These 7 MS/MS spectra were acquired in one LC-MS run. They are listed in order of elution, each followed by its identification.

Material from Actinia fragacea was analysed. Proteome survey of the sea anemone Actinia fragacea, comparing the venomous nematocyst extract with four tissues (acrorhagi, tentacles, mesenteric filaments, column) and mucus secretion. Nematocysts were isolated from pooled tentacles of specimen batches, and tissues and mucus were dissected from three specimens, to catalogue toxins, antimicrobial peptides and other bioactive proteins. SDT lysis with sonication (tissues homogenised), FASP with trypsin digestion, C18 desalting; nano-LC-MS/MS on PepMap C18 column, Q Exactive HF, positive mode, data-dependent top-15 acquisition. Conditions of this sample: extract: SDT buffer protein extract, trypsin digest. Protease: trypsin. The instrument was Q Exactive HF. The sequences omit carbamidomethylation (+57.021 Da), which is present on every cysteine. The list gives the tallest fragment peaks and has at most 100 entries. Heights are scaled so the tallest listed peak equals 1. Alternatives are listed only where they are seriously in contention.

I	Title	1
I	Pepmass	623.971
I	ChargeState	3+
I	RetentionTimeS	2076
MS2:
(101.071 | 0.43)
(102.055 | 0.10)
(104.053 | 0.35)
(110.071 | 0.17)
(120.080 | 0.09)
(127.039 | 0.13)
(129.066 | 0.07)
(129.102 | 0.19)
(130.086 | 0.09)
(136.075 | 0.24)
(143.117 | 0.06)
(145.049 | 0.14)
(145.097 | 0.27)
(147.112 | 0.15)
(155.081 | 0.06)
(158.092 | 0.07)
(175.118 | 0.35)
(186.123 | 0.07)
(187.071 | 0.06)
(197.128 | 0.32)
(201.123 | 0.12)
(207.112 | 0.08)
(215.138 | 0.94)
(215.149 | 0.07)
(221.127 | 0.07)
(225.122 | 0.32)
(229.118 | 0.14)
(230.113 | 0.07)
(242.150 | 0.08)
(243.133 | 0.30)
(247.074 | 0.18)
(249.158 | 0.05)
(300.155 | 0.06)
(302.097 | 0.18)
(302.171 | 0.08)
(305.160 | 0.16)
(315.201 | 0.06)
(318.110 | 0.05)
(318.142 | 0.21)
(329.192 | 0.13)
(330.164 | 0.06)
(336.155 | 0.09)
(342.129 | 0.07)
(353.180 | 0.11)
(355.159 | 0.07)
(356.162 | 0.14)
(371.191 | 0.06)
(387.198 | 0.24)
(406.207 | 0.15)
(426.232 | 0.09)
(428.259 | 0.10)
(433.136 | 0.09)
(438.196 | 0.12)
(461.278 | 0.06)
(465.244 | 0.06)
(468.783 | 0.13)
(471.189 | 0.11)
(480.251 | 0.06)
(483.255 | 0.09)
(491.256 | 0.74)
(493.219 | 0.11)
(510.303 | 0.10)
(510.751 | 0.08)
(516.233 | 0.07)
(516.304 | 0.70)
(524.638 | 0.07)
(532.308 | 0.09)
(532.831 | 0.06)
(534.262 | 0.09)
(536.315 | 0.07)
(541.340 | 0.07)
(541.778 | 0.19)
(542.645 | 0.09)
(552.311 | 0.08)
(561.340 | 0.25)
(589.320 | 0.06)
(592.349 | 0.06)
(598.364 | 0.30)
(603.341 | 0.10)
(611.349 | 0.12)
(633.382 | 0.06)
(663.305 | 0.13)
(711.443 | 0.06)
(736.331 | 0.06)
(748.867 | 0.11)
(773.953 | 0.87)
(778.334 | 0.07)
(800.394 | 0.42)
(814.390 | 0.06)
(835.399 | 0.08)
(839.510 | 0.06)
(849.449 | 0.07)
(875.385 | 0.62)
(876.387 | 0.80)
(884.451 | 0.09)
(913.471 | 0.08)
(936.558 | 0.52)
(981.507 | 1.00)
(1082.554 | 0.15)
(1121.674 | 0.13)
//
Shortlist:
* ELMDADLTPGSHAGQTVK [90%]
Assignments: 147.112 -> y1, 532.308 -> y5, 603.341 -> y6, 302.171 -> y6^2, 884.451 -> y9, 981.507 -> y10, 491.256 -> y10^2, 1082.554 -> y11, 541.778 -> y11^2, 748.867 -> y15^2, 814.390 -> y16^2, 243.133 -> b2, 129.102 -> y1-18, 130.086 -> y1-17, 589.320 -> y12-18^2, 225.122 -> b2-18, 356.162 -> b3-18, 471.189 -> b4-18, 102.055 -> a1, 215.138 -> a2, 300.155 -> internal-ADL, 302.097 -> internal-DAD, 318.110 -> internal-MDA, 330.164 -> internal-DLT, 433.136 -> internal-MDAD, 101.071 -> imm(Q), 104.053 -> imm(M), 110.071 -> imm(H)

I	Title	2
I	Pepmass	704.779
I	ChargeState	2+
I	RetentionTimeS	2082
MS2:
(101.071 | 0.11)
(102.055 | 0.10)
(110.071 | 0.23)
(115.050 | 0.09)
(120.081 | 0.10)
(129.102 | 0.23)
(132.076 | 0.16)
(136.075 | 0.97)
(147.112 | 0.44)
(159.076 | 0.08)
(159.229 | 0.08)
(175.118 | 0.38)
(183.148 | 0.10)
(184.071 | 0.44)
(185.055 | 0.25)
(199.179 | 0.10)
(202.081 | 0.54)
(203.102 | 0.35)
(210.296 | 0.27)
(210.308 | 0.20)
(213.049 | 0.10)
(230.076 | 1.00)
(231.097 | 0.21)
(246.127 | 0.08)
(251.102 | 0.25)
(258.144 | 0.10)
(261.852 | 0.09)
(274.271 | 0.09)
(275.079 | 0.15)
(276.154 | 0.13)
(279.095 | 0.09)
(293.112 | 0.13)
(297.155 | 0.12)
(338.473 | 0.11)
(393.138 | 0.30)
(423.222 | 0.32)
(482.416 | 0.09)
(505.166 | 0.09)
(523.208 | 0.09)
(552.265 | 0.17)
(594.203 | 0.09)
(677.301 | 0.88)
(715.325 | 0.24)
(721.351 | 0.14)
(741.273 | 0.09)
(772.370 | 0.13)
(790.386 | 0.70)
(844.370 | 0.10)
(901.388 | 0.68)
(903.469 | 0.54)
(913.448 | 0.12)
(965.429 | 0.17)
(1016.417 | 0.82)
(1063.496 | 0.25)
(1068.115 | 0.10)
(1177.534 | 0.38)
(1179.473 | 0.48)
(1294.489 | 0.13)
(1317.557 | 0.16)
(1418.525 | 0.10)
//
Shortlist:
* NDYDGEYEFEK [99%]
Assignments: 147.112 -> y1, 276.154 -> y2, 423.222 -> y3, 552.265 -> y4, 715.325 -> y5, 844.370 -> y6, 901.388 -> y7, 1016.417 -> y8, 1179.473 -> y9, 230.076 -> b2, 393.138 -> b3, 129.102 -> y1-18, 258.144 -> y2-18, 213.049 -> b2-17, 202.081 -> a2, 251.102 -> internal-DY-28, 279.095 -> internal-DY, 293.112 -> internal-EY, 102.055 -> imm(E), 120.081 -> imm(F), 136.075 -> imm(Y)

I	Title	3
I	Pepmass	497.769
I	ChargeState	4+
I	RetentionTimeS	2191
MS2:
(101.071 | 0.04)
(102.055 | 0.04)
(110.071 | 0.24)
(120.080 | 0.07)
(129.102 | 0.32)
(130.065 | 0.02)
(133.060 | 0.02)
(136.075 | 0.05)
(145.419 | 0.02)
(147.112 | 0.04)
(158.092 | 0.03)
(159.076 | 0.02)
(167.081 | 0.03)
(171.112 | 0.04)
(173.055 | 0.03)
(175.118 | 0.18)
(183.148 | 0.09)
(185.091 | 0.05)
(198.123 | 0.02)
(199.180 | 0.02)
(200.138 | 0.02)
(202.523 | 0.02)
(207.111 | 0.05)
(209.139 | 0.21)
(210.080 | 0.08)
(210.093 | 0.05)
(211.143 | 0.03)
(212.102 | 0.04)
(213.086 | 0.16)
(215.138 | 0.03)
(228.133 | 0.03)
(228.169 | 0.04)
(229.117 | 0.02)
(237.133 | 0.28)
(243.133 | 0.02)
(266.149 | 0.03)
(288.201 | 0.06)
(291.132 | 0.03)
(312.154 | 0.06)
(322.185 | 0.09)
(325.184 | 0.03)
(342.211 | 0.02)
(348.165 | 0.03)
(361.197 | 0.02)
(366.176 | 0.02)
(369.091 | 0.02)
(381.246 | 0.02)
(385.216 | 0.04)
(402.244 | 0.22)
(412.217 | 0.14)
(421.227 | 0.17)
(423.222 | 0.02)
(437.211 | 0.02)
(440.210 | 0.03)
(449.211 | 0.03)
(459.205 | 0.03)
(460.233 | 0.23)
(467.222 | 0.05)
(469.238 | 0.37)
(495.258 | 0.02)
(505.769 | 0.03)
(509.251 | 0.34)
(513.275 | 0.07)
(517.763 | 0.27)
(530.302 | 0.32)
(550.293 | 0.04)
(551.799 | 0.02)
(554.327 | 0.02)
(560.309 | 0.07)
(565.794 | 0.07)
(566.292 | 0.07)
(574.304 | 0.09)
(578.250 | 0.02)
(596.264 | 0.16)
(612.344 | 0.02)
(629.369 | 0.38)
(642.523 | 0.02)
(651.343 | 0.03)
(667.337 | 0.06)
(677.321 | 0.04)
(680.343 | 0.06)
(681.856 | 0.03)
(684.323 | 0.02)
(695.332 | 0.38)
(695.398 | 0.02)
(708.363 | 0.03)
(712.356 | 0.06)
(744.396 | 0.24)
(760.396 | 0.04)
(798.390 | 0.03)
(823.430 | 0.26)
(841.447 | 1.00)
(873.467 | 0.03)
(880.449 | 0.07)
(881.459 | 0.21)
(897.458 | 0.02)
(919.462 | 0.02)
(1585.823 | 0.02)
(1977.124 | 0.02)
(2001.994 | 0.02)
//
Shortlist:
* HVETEVKNPLPDVQNIR [99%]
Assignments: 175.118 -> y1, 288.201 -> y2, 402.244 -> y3, 530.302 -> y4, 629.369 -> y5, 744.396 -> y6, 841.447 -> y7, 421.227 -> y7^2, 237.133 -> b2, 366.176 -> b3, 467.222 -> b4, 596.264 -> b5, 695.332 -> b6, 823.430 -> b7, 412.217 -> b7^2, 469.238 -> b8^2, 517.763 -> b9^2, 574.304 -> b10^2, 680.343 -> b12^2, 158.092 -> y1-17, 385.216 -> y3-17, 513.275 -> y4-17, 612.344 -> y5-17, 449.211 -> b4-18, 578.250 -> b5-18, 677.321 -> b6-18, 919.462 -> b8-18, 460.233 -> b8-18^2, 509.251 -> b9-17^2, 565.794 -> b10-17^2, 209.139 -> a2, 667.337 -> a6, 183.148 -> internal-PL-28, 185.091 -> internal-PD-28, 200.138 -> internal-VQ-28, 211.143 -> internal-PL, 212.102 -> internal-NP, 213.086 -> internal-PD, 228.133 -> internal-VQ, 228.169 -> internal-VK, 229.117 -> internal-VE, 312.154 -> internal-PDV, 325.184 -> internal-NPL, 342.211 -> internal-VKN, 423.222 -> internal-PLPD, 440.210 -> internal-PDVQ, 459.205 -> internal-VETE, 101.071 -> imm(Q), 102.055 -> imm(E), 110.071 -> imm(H), 566.292 -> b10-17^2 isotope

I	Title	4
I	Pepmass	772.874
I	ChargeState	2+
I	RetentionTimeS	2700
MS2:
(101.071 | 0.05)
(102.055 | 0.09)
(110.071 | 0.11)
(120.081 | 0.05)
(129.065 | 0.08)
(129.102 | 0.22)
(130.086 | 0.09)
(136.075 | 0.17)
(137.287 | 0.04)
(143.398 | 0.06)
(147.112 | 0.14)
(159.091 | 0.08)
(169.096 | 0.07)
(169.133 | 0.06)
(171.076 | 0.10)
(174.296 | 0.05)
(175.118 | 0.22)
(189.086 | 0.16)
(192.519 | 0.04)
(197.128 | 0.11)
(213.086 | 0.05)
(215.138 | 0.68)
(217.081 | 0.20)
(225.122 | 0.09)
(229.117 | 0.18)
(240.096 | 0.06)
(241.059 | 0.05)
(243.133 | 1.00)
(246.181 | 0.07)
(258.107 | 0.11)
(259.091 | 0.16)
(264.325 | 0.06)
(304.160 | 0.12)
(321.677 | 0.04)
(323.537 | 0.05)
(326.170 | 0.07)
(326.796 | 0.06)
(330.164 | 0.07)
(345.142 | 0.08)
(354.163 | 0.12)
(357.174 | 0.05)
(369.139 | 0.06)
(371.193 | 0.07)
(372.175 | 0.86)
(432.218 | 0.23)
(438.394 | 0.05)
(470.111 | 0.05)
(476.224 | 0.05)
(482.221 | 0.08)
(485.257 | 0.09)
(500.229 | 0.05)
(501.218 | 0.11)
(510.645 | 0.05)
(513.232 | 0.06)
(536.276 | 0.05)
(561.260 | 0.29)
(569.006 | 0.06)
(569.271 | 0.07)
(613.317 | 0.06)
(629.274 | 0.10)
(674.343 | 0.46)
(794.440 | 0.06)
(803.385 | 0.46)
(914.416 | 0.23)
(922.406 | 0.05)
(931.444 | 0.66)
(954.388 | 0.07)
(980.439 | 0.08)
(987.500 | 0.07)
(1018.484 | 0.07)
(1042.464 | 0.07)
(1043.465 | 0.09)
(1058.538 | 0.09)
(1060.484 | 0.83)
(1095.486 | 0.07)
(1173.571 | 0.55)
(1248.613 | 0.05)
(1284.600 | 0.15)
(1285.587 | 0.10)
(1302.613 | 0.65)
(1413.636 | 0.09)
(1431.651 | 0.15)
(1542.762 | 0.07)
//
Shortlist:
* IEELEQELEQER [99%]
Assignments: 175.118 -> y1, 304.160 -> y2, 432.218 -> y3, 561.260 -> y4, 674.343 -> y5, 803.385 -> y6, 931.444 -> y7, 1060.484 -> y8, 1173.571 -> y9, 1302.613 -> y10, 1431.651 -> y11, 243.133 -> b2, 372.175 -> b3, 485.257 -> b4, 914.416 -> y7-17, 1043.465 -> y8-17, 1284.600 -> y10-18, 1285.587 -> y10-17, 1413.636 -> y11-18, 225.122 -> b2-18, 354.163 -> b3-18, 215.138 -> a2, 240.096 -> internal-EQ-18, 258.107 -> internal-EQ, 259.091 -> internal-EE, 371.193 -> internal-LEQ, 500.229 -> internal-ELEQ, 501.218 -> internal-EELE, 101.071 -> imm(Q), 102.055 -> imm(E)

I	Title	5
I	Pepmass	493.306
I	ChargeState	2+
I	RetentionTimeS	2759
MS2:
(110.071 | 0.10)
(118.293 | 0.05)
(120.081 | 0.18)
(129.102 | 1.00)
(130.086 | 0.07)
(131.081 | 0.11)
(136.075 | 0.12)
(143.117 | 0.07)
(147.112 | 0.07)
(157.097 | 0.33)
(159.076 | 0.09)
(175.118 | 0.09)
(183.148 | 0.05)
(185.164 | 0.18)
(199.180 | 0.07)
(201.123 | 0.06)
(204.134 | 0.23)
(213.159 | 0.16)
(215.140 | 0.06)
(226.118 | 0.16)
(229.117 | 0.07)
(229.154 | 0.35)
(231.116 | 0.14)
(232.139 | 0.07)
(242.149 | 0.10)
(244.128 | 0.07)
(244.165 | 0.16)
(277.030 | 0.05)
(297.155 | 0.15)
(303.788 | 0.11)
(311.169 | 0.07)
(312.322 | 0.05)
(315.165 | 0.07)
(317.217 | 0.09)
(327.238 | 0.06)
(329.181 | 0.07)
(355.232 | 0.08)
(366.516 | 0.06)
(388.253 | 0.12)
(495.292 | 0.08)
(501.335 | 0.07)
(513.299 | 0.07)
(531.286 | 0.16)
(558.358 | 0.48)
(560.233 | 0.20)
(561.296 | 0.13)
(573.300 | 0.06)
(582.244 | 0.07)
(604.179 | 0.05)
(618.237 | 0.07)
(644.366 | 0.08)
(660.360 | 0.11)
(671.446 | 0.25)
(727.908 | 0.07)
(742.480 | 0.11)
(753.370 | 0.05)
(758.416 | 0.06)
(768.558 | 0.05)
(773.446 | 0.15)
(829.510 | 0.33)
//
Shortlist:
* GVSAIGLALGK [99%]
Assignments: 147.112 -> y1, 204.134 -> y2, 317.217 -> y3, 388.253 -> y4, 501.335 -> y5, 558.358 -> y6, 671.446 -> y7, 742.480 -> y8, 829.510 -> y9, 157.097 -> b2, 244.128 -> b3, 315.165 -> b4, 130.086 -> y1-17, 226.118 -> b3-18, 297.155 -> b4-18, 129.102 -> a2, 131.081 -> internal-SA-28, 159.076 -> internal-SA, 242.149 -> internal-AIG, 329.181 -> internal-SAIG, 355.232 -> internal-AIGL

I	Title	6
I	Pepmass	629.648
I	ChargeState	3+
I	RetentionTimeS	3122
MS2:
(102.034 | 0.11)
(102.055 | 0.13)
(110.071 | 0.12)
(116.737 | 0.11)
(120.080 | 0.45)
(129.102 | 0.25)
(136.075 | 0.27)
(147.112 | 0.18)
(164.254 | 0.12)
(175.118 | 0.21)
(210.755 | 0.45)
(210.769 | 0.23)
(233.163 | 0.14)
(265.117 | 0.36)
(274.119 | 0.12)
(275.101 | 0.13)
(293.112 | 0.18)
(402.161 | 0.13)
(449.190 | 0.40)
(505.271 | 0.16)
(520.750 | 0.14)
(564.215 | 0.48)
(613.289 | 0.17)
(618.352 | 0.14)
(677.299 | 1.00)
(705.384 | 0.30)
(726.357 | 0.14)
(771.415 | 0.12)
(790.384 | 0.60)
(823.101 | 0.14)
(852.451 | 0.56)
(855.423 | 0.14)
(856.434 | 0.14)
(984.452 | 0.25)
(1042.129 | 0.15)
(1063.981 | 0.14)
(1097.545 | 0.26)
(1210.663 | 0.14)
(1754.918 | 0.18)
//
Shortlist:
* NKSPGEIEELILDNCR [99%]
Assignments: 175.118 -> y1, 449.190 -> y3, 564.215 -> y4, 677.299 -> y5, 790.384 -> y6, 613.289 -> b6, 855.423 -> b8, 984.452 -> b9, 1097.545 -> b10, 102.055 -> imm(E), 856.434 -> b8 isotope

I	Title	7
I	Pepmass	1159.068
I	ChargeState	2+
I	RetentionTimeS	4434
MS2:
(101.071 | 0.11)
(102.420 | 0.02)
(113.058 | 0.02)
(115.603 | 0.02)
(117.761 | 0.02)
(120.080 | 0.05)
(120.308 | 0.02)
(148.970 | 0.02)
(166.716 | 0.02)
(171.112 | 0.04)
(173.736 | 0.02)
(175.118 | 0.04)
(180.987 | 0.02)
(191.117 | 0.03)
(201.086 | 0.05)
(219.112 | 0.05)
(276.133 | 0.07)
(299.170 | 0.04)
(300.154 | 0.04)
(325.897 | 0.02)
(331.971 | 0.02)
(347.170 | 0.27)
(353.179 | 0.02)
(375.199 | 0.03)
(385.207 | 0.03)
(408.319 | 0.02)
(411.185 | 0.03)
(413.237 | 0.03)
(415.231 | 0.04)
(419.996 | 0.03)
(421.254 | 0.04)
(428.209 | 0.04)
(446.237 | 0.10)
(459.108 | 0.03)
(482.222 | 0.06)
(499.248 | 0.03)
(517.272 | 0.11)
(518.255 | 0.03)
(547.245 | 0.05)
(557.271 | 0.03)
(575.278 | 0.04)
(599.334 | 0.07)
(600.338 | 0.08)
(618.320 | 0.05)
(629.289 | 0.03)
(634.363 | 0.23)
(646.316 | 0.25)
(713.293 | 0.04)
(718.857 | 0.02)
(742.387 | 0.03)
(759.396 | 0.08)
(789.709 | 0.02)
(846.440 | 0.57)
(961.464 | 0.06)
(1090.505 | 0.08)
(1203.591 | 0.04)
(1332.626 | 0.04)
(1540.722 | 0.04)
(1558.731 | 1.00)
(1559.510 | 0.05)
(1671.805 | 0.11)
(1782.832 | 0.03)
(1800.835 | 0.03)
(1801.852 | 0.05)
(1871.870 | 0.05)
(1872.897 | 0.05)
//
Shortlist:
* AFQVAEIPEEIEDPDGGVFVR [99%]
Assignments: 175.118 -> y1, 421.254 -> y3, 634.363 -> y6, 846.440 -> y8, 961.464 -> y9, 1090.505 -> y10, 1203.591 -> y11, 1332.626 -> y12, 1558.731 -> y14, 1671.805 -> y15, 1800.835 -> y16, 1871.870 -> y17, 219.112 -> b2, 347.170 -> b3, 446.237 -> b4, 517.272 -> b5, 646.316 -> b6, 759.396 -> b7, 1540.722 -> y14-18, 1782.832 -> y16-18, 629.289 -> b6-17, 191.117 -> a2, 618.320 -> a6, 171.112 -> internal-VA, 201.086 -> internal-AE, 276.133 -> internal-FQ, 299.170 -> internal-QVA, 300.154 -> internal-VAE, 375.199 -> internal-FQV, 413.237 -> internal-VAEI, 428.209 -> internal-QVAE, 713.293 -> internal-PEEIED, 101.071 -> imm(Q), 120.080 -> imm(F), 1801.852 -> y16 isotope